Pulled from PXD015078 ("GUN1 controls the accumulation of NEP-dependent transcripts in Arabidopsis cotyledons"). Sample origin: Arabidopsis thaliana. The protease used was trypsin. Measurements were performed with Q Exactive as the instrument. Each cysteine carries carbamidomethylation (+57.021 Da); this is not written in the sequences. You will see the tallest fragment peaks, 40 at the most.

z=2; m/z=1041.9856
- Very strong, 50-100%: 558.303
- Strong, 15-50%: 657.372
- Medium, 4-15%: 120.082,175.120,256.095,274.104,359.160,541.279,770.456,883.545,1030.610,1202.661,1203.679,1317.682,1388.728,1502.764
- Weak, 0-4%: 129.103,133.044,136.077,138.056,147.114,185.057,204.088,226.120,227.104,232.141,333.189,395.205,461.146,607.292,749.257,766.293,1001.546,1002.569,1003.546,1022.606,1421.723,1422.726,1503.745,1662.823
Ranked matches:
1. DSAFCNADGDFLLVPQTGR	0.99
Modifications: only the fixed ones
Calculated monoisotopic mass: 2081.9477 Da
Precursor mass error: +4.3 ppm
Share of listed intensity explained: 80%
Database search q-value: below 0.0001
Order taken from the database: D1-A3, G9-D10, P15-Q16
Peak identities: 120.082: imm F | 133.044: imm C(cam) | 175.120: y1 | 185.057: b2-H2O | 226.120: internal PQ | 232.141: y2 | 256.095: b3-H2O | 274.104: b3 | 333.189: y3 | 461.146: internal CNAD | 541.279: y5-NH3 | 558.303: y5 | 657.372: y6 | 749.257: b7-NH3 | 766.293: b7 | 770.456: y7 | 883.545: y8 | 1030.610: y9 | 1202.661: y11 | 1317.682: y12 | 1388.728: y13 | 1502.764: y14 | 1662.823: y15